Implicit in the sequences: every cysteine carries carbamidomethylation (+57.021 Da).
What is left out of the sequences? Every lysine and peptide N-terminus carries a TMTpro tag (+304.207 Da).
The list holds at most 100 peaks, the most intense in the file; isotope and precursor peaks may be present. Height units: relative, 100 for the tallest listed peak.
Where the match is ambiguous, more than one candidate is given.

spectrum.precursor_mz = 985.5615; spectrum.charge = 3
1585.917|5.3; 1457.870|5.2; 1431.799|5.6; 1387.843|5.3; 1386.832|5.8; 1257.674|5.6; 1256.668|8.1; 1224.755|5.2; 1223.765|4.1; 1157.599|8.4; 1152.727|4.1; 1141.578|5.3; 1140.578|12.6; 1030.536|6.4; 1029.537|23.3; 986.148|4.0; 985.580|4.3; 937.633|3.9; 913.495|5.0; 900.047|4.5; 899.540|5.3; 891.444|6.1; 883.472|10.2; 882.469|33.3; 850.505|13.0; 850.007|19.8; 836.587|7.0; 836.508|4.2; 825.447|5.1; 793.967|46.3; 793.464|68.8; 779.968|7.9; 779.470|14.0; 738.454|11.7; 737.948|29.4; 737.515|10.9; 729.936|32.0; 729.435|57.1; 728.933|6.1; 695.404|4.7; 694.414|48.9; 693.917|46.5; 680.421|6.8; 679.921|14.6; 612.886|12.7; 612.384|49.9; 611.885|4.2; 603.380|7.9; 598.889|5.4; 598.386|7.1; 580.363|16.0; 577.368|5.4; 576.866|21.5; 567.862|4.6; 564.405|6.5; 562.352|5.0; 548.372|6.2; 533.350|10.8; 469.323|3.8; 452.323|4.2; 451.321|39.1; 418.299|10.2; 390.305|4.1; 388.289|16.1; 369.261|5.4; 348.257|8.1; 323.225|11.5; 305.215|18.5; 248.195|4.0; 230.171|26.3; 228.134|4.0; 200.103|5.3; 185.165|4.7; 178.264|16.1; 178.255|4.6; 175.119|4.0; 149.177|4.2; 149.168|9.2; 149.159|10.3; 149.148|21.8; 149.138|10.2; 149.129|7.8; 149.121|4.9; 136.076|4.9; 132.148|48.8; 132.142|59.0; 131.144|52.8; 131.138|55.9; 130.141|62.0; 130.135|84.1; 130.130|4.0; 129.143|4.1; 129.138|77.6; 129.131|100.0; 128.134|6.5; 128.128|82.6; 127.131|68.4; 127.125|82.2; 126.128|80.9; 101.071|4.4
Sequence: KVTQSAYAQIVQFGMNEK [0.99]
Elemental formula: C114[13C]21H219N27[15N]6O37S | Mass error: +3.7 ppm | Cleavages seen: 17 of 17 | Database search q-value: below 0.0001 | From protein: Mitochondrial inner membrane m-AAA protease component AFG3L2 (Afg3l2, Q8JZQ2) | Protein's organism: Mus musculus | Neutral mass: 2953.663 Da | Residues whose order the peaks leave open: none
Fragment assignments: 451.321 is y1 +K, 580.363 is y2 +E, 694.414 is y3 +N, 825.447 is y4 +M, 882.469 is y5 +G, 1029.537 is y6 +F, 1157.599 is y7 +Q, 1256.668 is y8 +V, 737.515 is b1 +K, 369.261 is b1++, 836.587 is b2 +V, 937.633 is b3 +T, 469.323 is b3++, 533.350 is b4++ +Q, 1152.727 is b5 +S, 576.866 is b5++, 1223.765 is b6 +A, 612.384 is b6++, 1386.832 is b7 +Y, 693.917 is b7++, 1457.870 is b8 +A, 729.435 is b8++, 1585.917 is b9 +Q, 793.464 is b9++, 850.007 is b10++ +I, 899.540 is b11++ +V, 562.352 is y2-H2O, 1140.578 is y7-NH3, 567.862 is b5-H2O++, 603.380 is b6-H2O++, 200.103 is internal-AQ, 228.134 is internal-VQ, 101.071 is Imm-Q, 136.076 is Imm-Y, 305.215 is cleaved tag, 126.128 is reporter ion, 127.125 is reporter ion, 127.131 is reporter ion, 128.128 is reporter ion, 128.134 is reporter ion, 129.131 is reporter ion, 129.138 is reporter ion, 129.143 is reporter ion, 130.130 is reporter ion, 130.135 is reporter ion, 130.141 is reporter ion, 131.138 is reporter ion, 131.144 is reporter ion, 132.142 is reporter ion, 132.148 is reporter ion, 452.323 is y1 iso1, 577.368 is b5++ iso1, 612.886 is b6++ iso1, 729.936 is b8++ iso1, 793.967 is b9++ iso1, 850.505 is b10++ iso1, 883.472 is y5 iso1, 900.047 is b11++ iso1, 1030.536 is y6 iso1, 1141.578 is y7-NH3 iso1, 1257.674 is y8 iso1, 1387.843 is b7 iso1

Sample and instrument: Taxon: Mus musculus. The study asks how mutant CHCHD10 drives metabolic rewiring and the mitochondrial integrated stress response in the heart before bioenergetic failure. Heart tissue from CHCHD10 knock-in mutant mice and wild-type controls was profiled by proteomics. Conditions of this sample: material: heart. Protease used: trypsin. Precursors were fragmented using HCD; instrument: Orbitrap Fusion Lumos.